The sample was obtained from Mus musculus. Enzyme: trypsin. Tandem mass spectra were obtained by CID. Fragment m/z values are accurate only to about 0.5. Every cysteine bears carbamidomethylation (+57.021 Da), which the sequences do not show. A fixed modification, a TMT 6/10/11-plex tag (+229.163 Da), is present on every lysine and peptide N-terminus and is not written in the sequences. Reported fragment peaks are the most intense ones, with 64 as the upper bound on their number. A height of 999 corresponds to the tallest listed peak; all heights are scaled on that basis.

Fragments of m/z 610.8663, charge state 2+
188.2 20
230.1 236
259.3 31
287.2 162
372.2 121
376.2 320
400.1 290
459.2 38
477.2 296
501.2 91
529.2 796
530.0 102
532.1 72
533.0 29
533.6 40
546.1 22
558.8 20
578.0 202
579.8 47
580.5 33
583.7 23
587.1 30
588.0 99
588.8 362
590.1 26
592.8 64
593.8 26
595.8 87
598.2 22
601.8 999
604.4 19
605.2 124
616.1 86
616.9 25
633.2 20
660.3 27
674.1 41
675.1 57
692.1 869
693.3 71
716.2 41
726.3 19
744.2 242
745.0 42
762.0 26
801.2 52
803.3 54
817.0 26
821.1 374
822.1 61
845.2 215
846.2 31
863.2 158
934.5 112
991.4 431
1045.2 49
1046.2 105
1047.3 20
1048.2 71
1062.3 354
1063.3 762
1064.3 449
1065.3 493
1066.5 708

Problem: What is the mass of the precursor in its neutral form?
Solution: 1219.718 Da, obtained as 2 × (m/z − 1.00728).

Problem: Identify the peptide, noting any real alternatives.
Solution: VAESGATK
Assignment confidence: 90%
Other candidates: nothing close

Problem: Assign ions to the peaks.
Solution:
601.8: precursor-H2O++
692.1: y5
529.2: b3
821.1: y6
376.2: y1
477.2: y2
400.1: b2
744.2: b6
845.2: b7
605.2: y4
372.2: a2
501.2: a3
616.1: b4
693.3: y5 M+1
822.1: y6 M+1
675.1: y5-NH3
803.3: y6-H2O
745.0: b6 M+1
459.2: y2-H2O
846.2: b7 M+1
616.9: b4 M+1
598.2: b4-H2O
726.3: b6-H2O

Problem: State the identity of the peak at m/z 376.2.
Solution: Identity of m/z 376.2: y1 - the last residue (K), charge 1+.